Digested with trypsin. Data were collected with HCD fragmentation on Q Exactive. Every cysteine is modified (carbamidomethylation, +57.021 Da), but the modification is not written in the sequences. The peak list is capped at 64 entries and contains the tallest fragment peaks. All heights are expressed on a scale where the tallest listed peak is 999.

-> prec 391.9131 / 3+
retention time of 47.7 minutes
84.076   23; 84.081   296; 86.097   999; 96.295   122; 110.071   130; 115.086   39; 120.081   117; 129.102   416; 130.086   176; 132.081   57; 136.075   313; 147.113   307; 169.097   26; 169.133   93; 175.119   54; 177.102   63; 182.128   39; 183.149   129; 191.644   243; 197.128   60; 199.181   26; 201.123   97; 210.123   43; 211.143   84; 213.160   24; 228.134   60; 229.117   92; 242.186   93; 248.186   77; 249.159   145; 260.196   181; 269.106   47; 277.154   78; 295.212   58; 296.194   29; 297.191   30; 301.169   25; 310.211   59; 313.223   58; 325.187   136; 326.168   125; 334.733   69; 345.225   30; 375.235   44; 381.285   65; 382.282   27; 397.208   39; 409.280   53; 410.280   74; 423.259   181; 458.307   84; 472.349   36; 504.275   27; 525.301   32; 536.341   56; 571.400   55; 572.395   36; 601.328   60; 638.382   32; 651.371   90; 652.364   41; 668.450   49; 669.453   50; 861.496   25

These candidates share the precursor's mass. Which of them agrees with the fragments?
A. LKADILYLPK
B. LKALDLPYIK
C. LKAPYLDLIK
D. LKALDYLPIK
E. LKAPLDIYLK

Answer: E, LKAPLDIYLK.

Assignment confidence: 99%
Explained peaks: 84.081 (immonium K-NH3); 86.097 (immonium L/I); 129.102 (y1-H2O); 130.086 (y1-NH3); 136.075 (immonium Y); 147.113 (y1); 169.097 (AP internal); 183.149 (PL-CO internal); 197.128 (b4-NH3(2+)); 201.123 (LD-CO internal); 211.143 (PL internal); 229.117 (LD internal); 242.186 (b2); 249.159 (IY-CO internal); 260.196 (y2); 277.154 (IY internal); 295.212 (b3-H2O); 296.194 (b3-NH3); 297.191 (KAP internal); 313.223 (b3); 326.168 (PLD internal); 382.282 (a4); 397.208 (APLD internal); 410.280 (b4); 423.259 (y3); 536.341 (y4); 638.382 (b6); 651.371 (y5); 861.496 (y7)